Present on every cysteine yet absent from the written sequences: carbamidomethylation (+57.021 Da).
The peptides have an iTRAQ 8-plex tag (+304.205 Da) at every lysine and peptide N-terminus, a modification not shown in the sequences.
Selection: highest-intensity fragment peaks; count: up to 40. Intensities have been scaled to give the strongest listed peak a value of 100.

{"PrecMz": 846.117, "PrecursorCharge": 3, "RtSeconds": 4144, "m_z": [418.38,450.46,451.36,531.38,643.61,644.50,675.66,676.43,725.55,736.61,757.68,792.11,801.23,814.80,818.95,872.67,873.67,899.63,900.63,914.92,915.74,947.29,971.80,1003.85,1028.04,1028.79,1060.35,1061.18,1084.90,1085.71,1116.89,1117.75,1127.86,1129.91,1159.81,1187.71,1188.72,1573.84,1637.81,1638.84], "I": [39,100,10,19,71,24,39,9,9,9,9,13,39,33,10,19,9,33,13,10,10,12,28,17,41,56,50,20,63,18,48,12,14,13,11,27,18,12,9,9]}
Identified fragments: 418.38 is b1, 450.46 is y8++, 531.38 is b2, 643.61 is y5, 675.66 is y12++, 757.68 is b4, 872.67 is b5, 873.67 is b5 M+1, 899.63 is y8, 900.63 is y8 M+1, 947.29 is y17++, 1003.85 is y18++, 1060.35 is y19++, 1159.81 is a8, 1187.71 is b8, 1188.72 is b8 M+1, 1637.81 is b12, 1638.84 is b12 M+1
First choice: IIILDEADSM(ox)TDGAQQALRR (90%)
Modified residues: oxidation on M10
Formula: C99[13C]7H182N31[15N]O37S
Measured neutral mass: 2535.329 Da
Order not fixed by the main ion series: E6-D8, S9-D12, G13-Q15, Q16-R20

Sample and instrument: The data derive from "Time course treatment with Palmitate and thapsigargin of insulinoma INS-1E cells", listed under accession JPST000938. Sampled organism(s): Rattus rattus. The protein sample was treated with trypsin for digestion. Fragmentation was carried out by CID, with LTQ Orbitrap Velos as the instrument. Fragments were measured at unit resolution, so match them within 0.5 m/z.